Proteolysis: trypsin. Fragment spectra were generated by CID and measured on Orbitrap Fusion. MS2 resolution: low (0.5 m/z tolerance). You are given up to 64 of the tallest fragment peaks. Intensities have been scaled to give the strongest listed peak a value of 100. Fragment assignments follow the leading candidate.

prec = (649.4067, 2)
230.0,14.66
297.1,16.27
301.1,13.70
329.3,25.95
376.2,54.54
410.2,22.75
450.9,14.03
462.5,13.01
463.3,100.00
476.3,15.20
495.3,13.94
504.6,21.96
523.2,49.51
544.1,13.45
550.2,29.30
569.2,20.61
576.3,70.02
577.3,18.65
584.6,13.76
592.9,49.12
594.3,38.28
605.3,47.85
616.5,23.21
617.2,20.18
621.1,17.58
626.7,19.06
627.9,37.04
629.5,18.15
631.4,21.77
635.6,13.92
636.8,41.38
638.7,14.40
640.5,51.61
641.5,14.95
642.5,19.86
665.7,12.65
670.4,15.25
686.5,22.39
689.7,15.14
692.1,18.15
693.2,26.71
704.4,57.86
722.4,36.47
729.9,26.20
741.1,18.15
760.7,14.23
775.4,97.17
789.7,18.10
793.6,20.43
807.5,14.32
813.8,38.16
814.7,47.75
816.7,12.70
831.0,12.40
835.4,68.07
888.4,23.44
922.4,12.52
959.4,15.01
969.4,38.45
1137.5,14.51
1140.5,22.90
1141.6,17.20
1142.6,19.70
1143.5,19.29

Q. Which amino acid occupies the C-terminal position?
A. K = lysine.

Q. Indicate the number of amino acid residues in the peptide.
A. Peptide length = 10 residues.

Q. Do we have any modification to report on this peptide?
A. Yep: a TMT 6/10/11-plex tag on K10.

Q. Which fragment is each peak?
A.
  463.3 y2
  775.4 y5
  576.3 y3
  835.4 b8
  704.4 y4
  376.2 y1
  640.5 prec-H2O++
  523.2 b5
  592.9 y9++
  594.3 b6
  722.4 b7
  888.4 y6
  410.2 b4
  959.4 y7
  807.5 a8
  495.3 a5
  922.4 b9

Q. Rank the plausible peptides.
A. IPQAIAQLSK[TMT6plex]
Match confidence: high